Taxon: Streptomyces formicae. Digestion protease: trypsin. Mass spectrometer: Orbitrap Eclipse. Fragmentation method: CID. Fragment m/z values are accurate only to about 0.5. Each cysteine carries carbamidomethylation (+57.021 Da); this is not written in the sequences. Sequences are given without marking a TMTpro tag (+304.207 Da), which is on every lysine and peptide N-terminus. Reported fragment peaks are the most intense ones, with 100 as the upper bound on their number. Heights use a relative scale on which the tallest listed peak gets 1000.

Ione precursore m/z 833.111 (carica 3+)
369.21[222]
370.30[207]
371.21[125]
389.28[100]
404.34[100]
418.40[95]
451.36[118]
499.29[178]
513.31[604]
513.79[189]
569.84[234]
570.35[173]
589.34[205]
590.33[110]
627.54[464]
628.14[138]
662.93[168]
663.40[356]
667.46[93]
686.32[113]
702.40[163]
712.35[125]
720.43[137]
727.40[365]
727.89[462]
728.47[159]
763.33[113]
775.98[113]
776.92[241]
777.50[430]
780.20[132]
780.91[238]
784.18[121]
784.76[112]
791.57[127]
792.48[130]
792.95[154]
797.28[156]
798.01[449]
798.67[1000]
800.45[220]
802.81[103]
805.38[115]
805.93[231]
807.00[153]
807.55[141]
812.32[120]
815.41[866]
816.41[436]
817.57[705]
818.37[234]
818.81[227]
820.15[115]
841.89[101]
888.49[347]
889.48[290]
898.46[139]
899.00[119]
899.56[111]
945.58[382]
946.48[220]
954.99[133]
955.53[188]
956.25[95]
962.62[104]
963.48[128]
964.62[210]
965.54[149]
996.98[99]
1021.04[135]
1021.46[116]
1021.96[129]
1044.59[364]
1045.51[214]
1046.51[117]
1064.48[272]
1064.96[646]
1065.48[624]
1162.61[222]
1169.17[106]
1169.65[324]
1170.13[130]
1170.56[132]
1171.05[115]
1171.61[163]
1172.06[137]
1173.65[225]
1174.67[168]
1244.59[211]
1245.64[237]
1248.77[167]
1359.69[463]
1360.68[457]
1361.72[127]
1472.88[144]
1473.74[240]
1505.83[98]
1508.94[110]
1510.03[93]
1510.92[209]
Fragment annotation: [(389.28, "y3+"), (589.34, "y5+"), (702.40, "y6+"), (945.58, "y8+"), (1044.59, "y9+"), (1173.65, "y10+"), (1244.59, "y11+"), (1359.69, "y12+"), (1472.88, "y13+"), (805.38, "y14++"), (404.34, "b1+"), (817.57, "b6+"), (888.49, "b7+"), (513.31, "b8++"), (569.84, "b9++"), (627.54, "b10++"), (662.93, "b11++"), (727.40, "b12++"), (776.92, "b13++"), (954.99, "b16++"), (898.46, "y16++ or b15++"), (818.37, "b6+ isotope"), (946.48, "y8+ isotope"), (1045.51, "y9+ isotope"), (1174.67, "y10+ isotope"), (1360.68, "y12+ isotope")]
Rank 1: VAGVADAHLDAEVENITVVDR, probability 0.99
Bond coverage: 12 of 20
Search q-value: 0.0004
Source protein: Putative ABC transporter integral membrane protein (KY5_0390, A0A291Q1M7)
Location: 86-106
Taxon: Streptomyces formicae
Observed mass: 2496.311 Da